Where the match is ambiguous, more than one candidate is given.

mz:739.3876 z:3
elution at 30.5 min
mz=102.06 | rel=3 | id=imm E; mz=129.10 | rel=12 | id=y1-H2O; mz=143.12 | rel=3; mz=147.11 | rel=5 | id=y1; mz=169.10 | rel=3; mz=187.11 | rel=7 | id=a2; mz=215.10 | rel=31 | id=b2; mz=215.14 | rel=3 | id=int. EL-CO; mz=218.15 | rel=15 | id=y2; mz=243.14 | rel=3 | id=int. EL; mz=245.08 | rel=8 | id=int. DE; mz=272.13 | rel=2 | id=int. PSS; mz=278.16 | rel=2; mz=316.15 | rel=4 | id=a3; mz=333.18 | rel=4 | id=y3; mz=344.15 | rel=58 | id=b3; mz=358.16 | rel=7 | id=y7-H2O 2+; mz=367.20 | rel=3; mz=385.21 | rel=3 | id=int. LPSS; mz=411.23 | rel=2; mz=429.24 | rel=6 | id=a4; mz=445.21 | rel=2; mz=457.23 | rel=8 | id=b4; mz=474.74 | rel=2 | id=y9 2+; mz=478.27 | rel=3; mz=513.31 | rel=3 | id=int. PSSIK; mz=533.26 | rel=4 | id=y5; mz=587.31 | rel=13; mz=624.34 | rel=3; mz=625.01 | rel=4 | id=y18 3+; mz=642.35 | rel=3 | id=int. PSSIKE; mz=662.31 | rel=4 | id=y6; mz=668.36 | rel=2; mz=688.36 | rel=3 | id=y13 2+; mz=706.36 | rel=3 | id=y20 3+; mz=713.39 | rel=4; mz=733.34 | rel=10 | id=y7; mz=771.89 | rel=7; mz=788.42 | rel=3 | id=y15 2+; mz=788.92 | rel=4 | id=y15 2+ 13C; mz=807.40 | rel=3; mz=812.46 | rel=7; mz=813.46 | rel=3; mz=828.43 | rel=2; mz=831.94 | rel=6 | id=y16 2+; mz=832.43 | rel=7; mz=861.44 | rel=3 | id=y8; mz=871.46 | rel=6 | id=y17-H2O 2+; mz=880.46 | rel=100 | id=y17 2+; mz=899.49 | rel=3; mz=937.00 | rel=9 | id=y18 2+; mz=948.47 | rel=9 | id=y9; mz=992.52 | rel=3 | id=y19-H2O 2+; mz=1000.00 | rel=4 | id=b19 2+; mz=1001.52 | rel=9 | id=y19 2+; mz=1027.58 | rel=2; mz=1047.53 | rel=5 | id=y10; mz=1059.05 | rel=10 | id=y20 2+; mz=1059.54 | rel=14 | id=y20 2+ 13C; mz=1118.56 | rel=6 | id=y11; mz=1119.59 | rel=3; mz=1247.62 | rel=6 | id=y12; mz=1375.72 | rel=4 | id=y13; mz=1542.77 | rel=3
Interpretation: VDELPSSIKEAVSKAEAEDAK - almost certain
Share of listed intensity explained: 84%
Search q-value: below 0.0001
Source protein: Large ribosomal subunit protein bL12 (rplL, A0A4P6HZR0)
Location: 96-116

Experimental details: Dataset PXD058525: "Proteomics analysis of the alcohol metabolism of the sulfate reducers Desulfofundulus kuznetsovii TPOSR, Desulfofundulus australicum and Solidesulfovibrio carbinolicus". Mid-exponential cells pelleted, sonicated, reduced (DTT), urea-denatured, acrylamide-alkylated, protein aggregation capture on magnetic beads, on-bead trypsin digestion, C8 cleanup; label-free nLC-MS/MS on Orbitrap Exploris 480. Sample conditions: material: cells; genotype: wild type; treatment: electron donor: methanol; dose: 20 mM; medium: sulfate basal medium with cobalt and vitamin B12; time: mid-exponential phase. The protease here was trypsin. Instrument: Orbitrap Exploris 480; fragmentation: HCD.